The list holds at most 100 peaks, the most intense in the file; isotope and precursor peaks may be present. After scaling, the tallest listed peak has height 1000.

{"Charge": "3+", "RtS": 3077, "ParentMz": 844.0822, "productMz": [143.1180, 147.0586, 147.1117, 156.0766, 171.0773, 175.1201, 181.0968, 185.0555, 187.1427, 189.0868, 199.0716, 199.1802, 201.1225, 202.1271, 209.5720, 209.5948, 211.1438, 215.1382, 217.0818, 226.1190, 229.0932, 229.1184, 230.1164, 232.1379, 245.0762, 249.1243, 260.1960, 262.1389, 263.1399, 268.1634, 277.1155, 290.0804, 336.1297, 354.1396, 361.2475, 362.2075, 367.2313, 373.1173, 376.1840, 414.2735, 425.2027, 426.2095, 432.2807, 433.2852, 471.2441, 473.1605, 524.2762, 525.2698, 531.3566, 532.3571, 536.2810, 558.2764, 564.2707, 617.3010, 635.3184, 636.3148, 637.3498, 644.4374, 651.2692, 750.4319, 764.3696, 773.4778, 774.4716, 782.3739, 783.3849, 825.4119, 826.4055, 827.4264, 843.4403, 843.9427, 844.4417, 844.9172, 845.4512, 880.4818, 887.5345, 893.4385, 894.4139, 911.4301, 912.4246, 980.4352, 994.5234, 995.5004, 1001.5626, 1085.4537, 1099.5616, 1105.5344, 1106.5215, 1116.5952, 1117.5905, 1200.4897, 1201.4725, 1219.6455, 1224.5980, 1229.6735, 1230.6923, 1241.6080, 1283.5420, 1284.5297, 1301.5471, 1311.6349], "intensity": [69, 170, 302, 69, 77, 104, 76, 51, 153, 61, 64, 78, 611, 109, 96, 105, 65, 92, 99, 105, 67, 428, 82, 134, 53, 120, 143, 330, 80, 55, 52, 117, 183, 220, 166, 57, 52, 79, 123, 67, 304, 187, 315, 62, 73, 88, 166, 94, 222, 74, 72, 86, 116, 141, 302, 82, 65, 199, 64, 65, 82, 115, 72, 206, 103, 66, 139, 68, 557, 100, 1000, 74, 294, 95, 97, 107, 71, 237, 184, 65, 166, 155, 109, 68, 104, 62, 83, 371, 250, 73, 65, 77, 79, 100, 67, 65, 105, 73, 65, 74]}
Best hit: ESHPLAFEC(+71.04)DTLDNNEIVATIK
Probability: 90%
Precursor error: +7.5 ppm
Explained intensity: 36%
Bonds covered: 19 of 21
Protein's organism: Homo sapiens
Observed mass: 2529.225 Da
Residues whose order the peaks leave open: E1-S2, P4-L5
Labelled peaks: 147.1117: y1+ | 189.0868: a2+ | 199.0716: b2-H2O+ | 217.0818: b2+ | 260.1960: y2+ | 336.1297: b3-H2O+ | 354.1396: b3+ | 361.2475: y3+ | 414.2735: y4-H2O+ | 432.2807: y4+ | 433.2852: y4+ M+1 | 473.1605: DNNE internal | 531.3566: y5+ | 532.3571: y5+ M+1 | 536.2810: a5+ | 564.2707: b5+ | 617.3010: b6-H2O+ | 635.3184: b6+ | 644.4374: y6+ | 651.2692: b11++ | 764.3696: b7-H2O+ | 773.4778: y7+ | 782.3739: b7+ | 887.5345: y8+ | 911.4301: b8+ | 1001.5626: y9+ | 1085.4537: b9+ | 1099.5616: y10-NH3+ | 1116.5952: y10+ | 1117.5905: y10+ M+1 | 1200.4897: b10+ | 1229.6735: y11+ | 1283.5420: b11-H2O+ | 1301.5471: b11+

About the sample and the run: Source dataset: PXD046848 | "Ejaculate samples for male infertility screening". The sample is from Homo sapiens. Experimental condition: material: spermatozoa; clinical group: healthy normozoospermic fertile. The digestion used trypsin. The instrument in this experiment was Q Exactive HF.